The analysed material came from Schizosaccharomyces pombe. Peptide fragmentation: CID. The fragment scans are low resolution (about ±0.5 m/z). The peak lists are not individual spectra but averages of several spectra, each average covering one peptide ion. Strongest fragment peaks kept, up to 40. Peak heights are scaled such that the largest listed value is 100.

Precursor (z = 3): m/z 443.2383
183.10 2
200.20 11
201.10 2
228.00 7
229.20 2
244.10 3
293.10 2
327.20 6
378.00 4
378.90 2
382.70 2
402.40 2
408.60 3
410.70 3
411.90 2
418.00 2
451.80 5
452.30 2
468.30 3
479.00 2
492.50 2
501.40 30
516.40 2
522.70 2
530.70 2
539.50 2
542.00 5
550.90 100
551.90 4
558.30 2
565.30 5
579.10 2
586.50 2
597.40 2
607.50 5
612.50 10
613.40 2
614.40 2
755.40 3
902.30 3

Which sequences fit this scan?
NLVVFGTESHPK (prob. 99%)

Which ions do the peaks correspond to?
244.10 [y2] | 468.30 [y4] | 597.40 [y5] | 755.40 [y7] | 902.30 [y8] | 451.80 [y8^2] | 501.40 [y9^2] | 550.90 [y10^2] | 607.50 [y11^2] | 228.00 [b2] | 327.20 [b3] | 612.50 [b6-18] | 200.20 [a2] | 613.40 [b6-18 iso1]